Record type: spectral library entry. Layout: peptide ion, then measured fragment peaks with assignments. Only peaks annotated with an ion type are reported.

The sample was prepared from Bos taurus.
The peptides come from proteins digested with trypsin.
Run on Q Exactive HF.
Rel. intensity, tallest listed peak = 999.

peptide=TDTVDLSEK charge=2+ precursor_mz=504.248
(72.0812 688) <V immonium>
(74.0605 764) <a1>
(84.0446 215) <E-H2O immonium>
(84.0812 316) <K-NH3 immonium>
(86.0967 690) <L/I immonium>
(102.0550 197) <E immonium>
(129.1021 364) <y1-H2O>
(130.0863 77) <y1-NH3>
(147.1129 300) <y1>
(173.1283 566) <int(TV-CO)>
(183.1135 70) <int(TV-H2O)>
(189.0868 588) <a2>
(201.1234 378) <int(TV)>
(217.0821 999) <b2>
(258.1435 147) <y2-H2O>
(300.1185 214) <b3-H2O>
(316.1501 132) <int(DTV)>
(318.1273 131) <b3>
(363.1878 294) <y3>
(476.2704 370) <y4>
(495.2413 129) <prec-H2O++>
(591.3043 555) <y5>
(690.3652 389) <y6>
(791.4090 556) <y7>
Confidence: 0.99

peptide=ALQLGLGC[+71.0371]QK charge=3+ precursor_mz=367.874
(84.0446 30) <Q-NH3 immonium>
(84.0810 48) <K-NH3 immonium>
(86.0967 999) <L/I immonium>
(101.0713 88) <Q immonium>
(129.1021 88) <y1-H2O>
(130.0862 53) <y1-NH3>
(143.1169 22) <int(LG-CO)>
(147.1126 104) <y1>
(157.1336 65) <a2>
(171.1123 18) <int(LG)>
(185.1284 41) <b2>
(204.0794 20) <int(GC[+71.0371]-CO)>
(214.1562 18) <int(LQ-CO)>
(232.0738 23) <int(GC[+71.0371])>
(242.1493 79) <int(LQ)>
(257.1602 23) <y2-H2O>
(258.1432 49) <y2-NH3>
(275.1693 24) <y2>
(313.1861 52) <b3>
(355.2311 14) <int(LQL)>
(449.2159 30) <y3>
(483.2892 26) <b5>
(489.2103 15) <y4-NH3>
(506.2382 218) <y4>
(619.3194 20) <y5>
(676.3500 31) <y6>
Confidence: 0.99

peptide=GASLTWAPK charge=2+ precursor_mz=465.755
(70.0655 462) <P immonium>
(74.0607 145) <T immonium>
(84.0812 204) <K-NH3 immonium>
(86.0967 999) <L/I immonium>
(101.0714 271) <a2>
(129.0659 290) <b2>
(129.1022 341) <y1-H2O>
(130.0860 126) <y1-NH3>
(147.1128 227) <y1>
(173.1287 222) <int(SL-CO)>
(201.1240 163) <int(SL)>
(226.1543 100) <y2-H2O>
(244.1651 453) <y2>
(315.2039 76) <y3>
(392.7215 85) <y7-H2O++>
(501.2856 83) <y4>
(602.3290 238) <y5>
Confidence: 0.99

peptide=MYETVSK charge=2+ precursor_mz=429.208
(72.0811 122) <V immonium>
(74.0604 118) <T immonium>
(84.0448 54) <E-H2O immonium>
(84.0812 330) <K-NH3 immonium>
(102.0551 73) <E immonium>
(104.0531 999) <M immonium>
(129.1024 456) <y1-H2O>
(130.0861 62) <y1-NH3>
(136.0756 163) <Y immonium>
(147.1123 122) <y1>
(201.1232 34) <int(TV)>
(216.1364 47) <y2-H2O>
(234.1447 256) <y2>
(267.1162 634) <a2>
(293.1122 57) <int(YE)>
(295.1102 51) <b2>
(333.2105 80) <y3>
(376.1490 39) <int(YET-H2O)>
(394.1587 60) <int(YET)>
(434.2610 134) <y4>
(545.2892 50) <y5-H2O>
(563.3038 286) <y5>
(726.3659 236) <y6>
Confidence: 0.99